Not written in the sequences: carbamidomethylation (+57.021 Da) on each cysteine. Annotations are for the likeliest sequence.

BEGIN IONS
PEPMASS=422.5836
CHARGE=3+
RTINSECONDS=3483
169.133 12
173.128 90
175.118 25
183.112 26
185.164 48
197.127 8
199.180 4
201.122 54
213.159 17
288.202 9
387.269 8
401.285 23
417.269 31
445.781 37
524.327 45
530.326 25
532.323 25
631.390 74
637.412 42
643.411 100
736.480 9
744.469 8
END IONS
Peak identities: 201.122 -> a2+ | 524.327 -> y4+ | 637.412 -> y5+ | 445.781 -> y8++ | 417.269 -> y7++ | 175.118 -> y1+ | 736.480 -> y6+ | 288.202 -> y2+ | 387.269 -> y3+
Peptide: EVFGPVLHVIR, high
PTMs: none | Chemical formula: C60H96N16O14 | Measured neutral mass: 1264.729 Da | Order not fixed by the main ion series: E1-F3

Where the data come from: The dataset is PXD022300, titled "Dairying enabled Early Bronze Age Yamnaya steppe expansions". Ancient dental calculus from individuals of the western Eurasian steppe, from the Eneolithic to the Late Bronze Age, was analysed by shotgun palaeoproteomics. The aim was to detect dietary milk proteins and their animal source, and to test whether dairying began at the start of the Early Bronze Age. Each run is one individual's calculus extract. Sample details: organism: Homo sapiens; material: dental calculus (ancient). The protease used was trypsin. The instrument in this experiment was Q Exactive HF.